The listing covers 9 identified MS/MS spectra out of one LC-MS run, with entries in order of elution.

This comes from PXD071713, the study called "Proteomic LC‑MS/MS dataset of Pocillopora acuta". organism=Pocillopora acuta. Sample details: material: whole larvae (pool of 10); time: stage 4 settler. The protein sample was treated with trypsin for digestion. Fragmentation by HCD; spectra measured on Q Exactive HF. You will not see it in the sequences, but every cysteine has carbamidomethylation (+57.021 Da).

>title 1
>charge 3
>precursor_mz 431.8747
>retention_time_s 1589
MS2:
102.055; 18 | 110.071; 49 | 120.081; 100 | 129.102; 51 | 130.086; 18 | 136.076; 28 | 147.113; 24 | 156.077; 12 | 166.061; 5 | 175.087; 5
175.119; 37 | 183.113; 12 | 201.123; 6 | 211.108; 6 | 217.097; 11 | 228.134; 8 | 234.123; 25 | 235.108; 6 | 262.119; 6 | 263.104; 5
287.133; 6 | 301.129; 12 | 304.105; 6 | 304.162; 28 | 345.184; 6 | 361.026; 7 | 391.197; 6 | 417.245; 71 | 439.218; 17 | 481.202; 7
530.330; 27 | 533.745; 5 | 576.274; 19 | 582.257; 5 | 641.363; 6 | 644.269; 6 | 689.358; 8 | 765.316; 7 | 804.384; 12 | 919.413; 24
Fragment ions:
y_1: 147.11
y_3: 439.22
y_4: 576.27
y_5: 689.36
y_5²⁺: 345.18
y_6: 804.38
y_7: 919.41
y_8²⁺: 533.75
b_2: 228.13
y_1-H2O: 129.10
y_1-NH3: 130.09
y_9-NH3²⁺: 582.26
b_2-NH3: 211.11
int NF-CO: 234.12
int FD-CO: 235.11
int NF: 262.12
int FD: 263.10
int HY: 301.13
int DDIH: 481.20
E immonium: 102.06
H immonium: 110.07
F immonium: 120.08
Y immonium: 136.08
First choice: INFDDIHYEK
Posterior probability: 0.99
Calculated mass: 1292.6037 Da
Share of listed intensity explained: 64%

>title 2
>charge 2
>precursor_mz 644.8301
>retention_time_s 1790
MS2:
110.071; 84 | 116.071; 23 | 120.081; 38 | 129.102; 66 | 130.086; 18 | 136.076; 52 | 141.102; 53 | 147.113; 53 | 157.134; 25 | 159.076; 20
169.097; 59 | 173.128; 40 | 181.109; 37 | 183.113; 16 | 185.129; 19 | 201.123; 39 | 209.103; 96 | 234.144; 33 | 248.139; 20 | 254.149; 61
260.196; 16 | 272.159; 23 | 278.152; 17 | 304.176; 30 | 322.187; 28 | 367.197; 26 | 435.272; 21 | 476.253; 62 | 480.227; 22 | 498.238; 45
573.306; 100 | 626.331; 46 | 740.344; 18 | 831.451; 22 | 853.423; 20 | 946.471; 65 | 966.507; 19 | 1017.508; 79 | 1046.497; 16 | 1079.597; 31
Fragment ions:
y_1: 147.11
y_2: 260.20
y_7: 831.45
y_8: 946.47
y_9: 1017.51
b_2: 159.08
b_3: 272.16
y_1-H2O: 129.10
y_1-NH3: 130.09
b_3-H2O: 254.15
First choice: ASLADDEVEVLK
Posterior probability: 0.90
Calculated mass: 1287.6558 Da
Share of listed intensity explained: 27%
Probable second peptide in the scan: HALIIYDDLSK (2+, m/z 644.35): b_2 209.10, y_2 234.14, b_3 322.19, b_4 435.27, y_6 740.34, y_7 853.42, y_8 966.51, y_9 1079.60

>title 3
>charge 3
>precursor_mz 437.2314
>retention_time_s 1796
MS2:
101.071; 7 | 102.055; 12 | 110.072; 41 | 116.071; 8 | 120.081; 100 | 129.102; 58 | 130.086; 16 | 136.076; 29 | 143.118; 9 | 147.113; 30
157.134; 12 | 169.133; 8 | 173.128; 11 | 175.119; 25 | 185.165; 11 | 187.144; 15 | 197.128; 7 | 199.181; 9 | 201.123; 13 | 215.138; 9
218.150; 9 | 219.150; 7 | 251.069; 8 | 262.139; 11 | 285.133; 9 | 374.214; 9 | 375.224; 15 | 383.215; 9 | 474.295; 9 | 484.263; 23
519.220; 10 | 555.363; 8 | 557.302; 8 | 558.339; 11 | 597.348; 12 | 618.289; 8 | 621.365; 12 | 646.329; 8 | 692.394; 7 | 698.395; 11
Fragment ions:
y_1: 147.11
y_2: 262.14
y_3: 375.22
y_4: 474.30
y_5: 621.37
y_6: 692.39
b_5: 519.22
b_6: 618.29
y_1-H2O: 129.10
y_1-NH3: 130.09
F immonium: 120.08
First choice: SKGMDVAFVIDK
Posterior probability: 0.99
Calculated mass: 1308.6748 Da
Share of listed intensity explained: 43%

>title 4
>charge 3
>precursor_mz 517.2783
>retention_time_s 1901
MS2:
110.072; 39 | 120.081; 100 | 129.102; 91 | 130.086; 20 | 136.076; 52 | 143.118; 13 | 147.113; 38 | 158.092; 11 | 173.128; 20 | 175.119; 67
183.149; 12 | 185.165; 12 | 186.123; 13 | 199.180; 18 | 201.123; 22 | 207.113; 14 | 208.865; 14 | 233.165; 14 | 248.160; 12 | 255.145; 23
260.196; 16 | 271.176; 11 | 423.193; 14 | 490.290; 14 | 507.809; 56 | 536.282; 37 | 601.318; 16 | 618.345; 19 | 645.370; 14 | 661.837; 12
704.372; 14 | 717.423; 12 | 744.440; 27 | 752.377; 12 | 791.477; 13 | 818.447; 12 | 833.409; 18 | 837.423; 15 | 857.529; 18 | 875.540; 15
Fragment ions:
y_1: 147.11
y_2: 260.20
y_4: 490.29
y_5: 618.35
y_6: 717.42
b_4: 423.19
b_5: 536.28
b_7: 704.37
b_8: 833.41
y_1-H2O: 129.10
y_1-NH3: 130.09
y_5-NH3: 601.32
H immonium: 110.07
First choice: DGLHLPAEVQTEIK
Posterior probability: 0.99
Calculated mass: 1548.8148 Da
Share of listed intensity explained: 36%

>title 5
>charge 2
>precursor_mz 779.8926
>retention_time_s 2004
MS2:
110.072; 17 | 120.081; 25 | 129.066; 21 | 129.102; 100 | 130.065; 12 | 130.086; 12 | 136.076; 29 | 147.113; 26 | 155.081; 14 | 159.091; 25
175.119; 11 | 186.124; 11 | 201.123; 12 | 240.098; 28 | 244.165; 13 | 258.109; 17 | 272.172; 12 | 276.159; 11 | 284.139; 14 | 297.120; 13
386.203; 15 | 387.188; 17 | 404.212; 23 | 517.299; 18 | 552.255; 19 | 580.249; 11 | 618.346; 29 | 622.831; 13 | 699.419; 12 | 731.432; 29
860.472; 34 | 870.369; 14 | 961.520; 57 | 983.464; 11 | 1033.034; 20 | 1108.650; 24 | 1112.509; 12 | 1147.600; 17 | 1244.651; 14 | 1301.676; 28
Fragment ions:
y_1: 147.11
y_2: 276.16
y_3: 404.21
y_4: 517.30
y_5: 618.35
y_6: 731.43
y_7: 860.47
y_8: 961.52
y_9: 1147.60
y_10: 1244.65
y_10²⁺: 622.83
y_11: 1301.68
b_2: 258.11
y_1-H2O: 129.10
y_1-NH3: 130.09
y_3-H2O: 386.20
y_3-NH3: 387.19
b_2-H2O: 240.10
b_3-H2O: 297.12
b_5-H2O: 580.25
int GP: 155.08
int PW: 284.14
W immonium: 159.09
First choice: EQGPWTELTIQEK
Posterior probability: 0.99
Calculated mass: 1557.7675 Da
Share of listed intensity explained: 67%

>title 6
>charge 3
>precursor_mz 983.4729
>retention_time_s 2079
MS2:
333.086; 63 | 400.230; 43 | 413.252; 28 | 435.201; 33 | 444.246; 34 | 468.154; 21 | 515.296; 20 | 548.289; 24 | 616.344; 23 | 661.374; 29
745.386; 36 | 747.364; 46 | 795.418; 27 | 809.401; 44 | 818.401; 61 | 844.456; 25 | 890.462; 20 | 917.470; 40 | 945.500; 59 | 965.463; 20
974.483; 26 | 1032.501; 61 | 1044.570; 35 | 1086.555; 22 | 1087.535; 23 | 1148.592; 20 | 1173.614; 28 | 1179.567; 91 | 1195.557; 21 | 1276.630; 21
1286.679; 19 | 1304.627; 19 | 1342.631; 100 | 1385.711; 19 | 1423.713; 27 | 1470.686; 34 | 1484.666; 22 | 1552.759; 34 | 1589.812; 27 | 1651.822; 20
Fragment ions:
y_4: 515.30
y_5: 616.34
y_6: 745.39
y_7: 844.46
y_8: 945.50
y_9: 1044.57
y_10: 1173.61
y_3-H2O: 400.23
y_22-H2O²⁺: 1179.57
First choice: APQEFTIDTTEAGDADLEVTVETPDRK
Posterior probability: 0.90
Calculated mass: 2947.3935 Da
Share of listed intensity explained: 26%

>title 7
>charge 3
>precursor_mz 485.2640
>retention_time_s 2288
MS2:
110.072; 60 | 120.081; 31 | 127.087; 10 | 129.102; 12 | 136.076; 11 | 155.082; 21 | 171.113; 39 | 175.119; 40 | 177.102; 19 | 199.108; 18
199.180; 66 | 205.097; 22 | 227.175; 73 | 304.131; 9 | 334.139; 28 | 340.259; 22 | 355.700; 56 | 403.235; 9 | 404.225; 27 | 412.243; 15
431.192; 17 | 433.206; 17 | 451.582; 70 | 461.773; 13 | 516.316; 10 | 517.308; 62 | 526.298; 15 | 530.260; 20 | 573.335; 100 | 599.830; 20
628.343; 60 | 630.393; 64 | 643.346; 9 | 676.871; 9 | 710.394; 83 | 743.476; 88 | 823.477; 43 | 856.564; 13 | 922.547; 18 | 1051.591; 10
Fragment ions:
y_1: 175.12
y_4: 516.32
y_5: 573.34
y_6: 710.39
y_6²⁺: 355.70
y_7: 823.48
y_7²⁺: 412.24
y_8: 922.55
y_8²⁺: 461.77
y_9: 1051.59
y_9²⁺: 526.30
y_10²⁺: 599.83
y_11²⁺: 628.34
y_12²⁺: 676.87
y_12³⁺: 451.58
b_2: 199.11
a_2: 171.11
int PG-CO: 127.09
int PG: 155.08
int GF-CO: 177.10
int LL-CO: 199.18
int GF: 205.10
int LL: 227.18
int GFE: 334.14
int PGFE: 431.19
int GFEV: 433.21
int PGFEV: 530.26
int PGFEVI: 643.35
H immonium: 110.07
F immonium: 120.08
First choice: TPGFEVIHGLLDR
Posterior probability: 0.99
Calculated mass: 1452.7725 Da
Share of listed intensity explained: 76%

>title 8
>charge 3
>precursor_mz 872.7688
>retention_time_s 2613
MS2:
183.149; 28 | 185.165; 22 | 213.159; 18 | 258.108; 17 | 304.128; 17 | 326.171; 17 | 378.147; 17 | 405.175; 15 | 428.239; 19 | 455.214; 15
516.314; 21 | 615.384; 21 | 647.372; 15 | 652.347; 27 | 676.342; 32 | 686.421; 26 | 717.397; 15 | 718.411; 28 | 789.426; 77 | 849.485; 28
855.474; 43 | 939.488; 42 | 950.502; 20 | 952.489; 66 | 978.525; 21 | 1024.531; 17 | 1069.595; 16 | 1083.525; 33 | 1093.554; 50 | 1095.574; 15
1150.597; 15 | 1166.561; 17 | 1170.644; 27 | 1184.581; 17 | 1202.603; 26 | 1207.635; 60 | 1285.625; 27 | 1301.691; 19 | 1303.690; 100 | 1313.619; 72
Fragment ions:
y_4: 516.31
y_5: 615.38
y_6: 686.42
y_7: 849.49
y_8: 978.53
y_9: 1093.55
y_11: 1303.69
y_11²⁺: 652.35
b_6: 676.34
b_7: 789.43
b_8: 952.49
b_9: 1083.53
b_10: 1184.58
b_11: 1313.62
b_10-H2O: 1166.56
a_11: 1285.63
int PID: 326.17
int EPID: 455.21
First choice: SRGFEVLYMTEPIDEYAVQQLK
Posterior probability: 0.99
Calculated mass: 2615.2941 Da
Share of listed intensity explained: 57%
Probable second peptide in the scan: VLNDKFGIEEGLMTTIHAVTATQK (3+, m/z 872.80): b_2 213.16, y_6 647.37, b_6 717.40, y_7 718.41, y_8 855.47, y_10 1069.60, y_11 1170.64, b_11 1202.60, y_12 1301.69

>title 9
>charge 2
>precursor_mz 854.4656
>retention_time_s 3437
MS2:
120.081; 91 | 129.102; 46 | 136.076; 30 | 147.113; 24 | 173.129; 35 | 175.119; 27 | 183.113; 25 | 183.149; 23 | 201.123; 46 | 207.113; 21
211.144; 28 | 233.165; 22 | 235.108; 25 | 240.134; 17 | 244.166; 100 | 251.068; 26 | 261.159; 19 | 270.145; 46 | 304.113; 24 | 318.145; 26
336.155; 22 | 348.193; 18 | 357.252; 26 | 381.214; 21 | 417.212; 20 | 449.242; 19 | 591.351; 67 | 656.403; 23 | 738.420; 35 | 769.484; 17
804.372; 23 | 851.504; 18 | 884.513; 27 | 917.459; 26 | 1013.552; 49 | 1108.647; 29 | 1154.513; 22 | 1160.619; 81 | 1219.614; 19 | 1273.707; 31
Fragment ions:
y_1: 147.11
y_2: 244.17
y_3: 357.25
y_6: 656.40
y_7: 769.48
y_8: 884.51
y_9: 1013.55
y_10: 1160.62
y_11: 1273.71
b_2: 201.12
y_1-H2O: 129.10
b_2-H2O: 183.11
b_3-H2O: 270.15
b_4-H2O: 417.21
a_2: 173.13
int LP-CO: 183.15
int SF-CO: 207.11
int LP: 211.14
int FL-CO: 233.17
int SF: 235.11
int FL: 261.16
int TSF-H2O: 318.15
int TSF: 336.16
int SFL: 348.19
int TSFL: 449.24
F immonium: 120.08
First choice: VTSFLFEDLGELLPK
Posterior probability: 0.99
Calculated mass: 1706.9131 Da
Share of listed intensity explained: 70%